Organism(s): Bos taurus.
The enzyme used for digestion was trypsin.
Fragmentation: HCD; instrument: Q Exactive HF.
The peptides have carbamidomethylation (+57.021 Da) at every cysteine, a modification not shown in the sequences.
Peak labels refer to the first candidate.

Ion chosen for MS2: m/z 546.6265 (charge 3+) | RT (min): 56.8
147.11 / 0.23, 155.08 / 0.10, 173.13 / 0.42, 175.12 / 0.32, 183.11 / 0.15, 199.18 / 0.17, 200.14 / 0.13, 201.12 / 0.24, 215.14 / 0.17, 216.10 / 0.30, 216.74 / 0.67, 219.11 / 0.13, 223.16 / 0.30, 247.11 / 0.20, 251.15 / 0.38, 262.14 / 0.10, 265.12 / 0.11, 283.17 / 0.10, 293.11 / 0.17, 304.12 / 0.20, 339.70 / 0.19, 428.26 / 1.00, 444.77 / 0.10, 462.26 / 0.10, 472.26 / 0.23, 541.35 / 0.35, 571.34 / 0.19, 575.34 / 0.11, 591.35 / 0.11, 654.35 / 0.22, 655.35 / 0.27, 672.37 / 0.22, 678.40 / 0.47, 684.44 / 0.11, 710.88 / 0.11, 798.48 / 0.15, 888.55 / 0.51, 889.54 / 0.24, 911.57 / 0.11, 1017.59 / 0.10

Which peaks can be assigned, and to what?
mz,ion
155.08,internal-PG
173.13,a2
175.12,y1
183.11,b2-H2O
201.12,b2
216.10,internal-SQ
223.16,internal-IH-CO
251.15,internal-IH
265.12,internal-YE-CO
293.11,internal-YE
339.70,y6++
428.26,y4
444.77,y8++
541.35,y5
655.35,y11++
678.40,y6
888.55,y8
1017.59,y9

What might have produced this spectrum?
LSQYEEPIHLPGVR
Match confidence: very high
Other candidates: none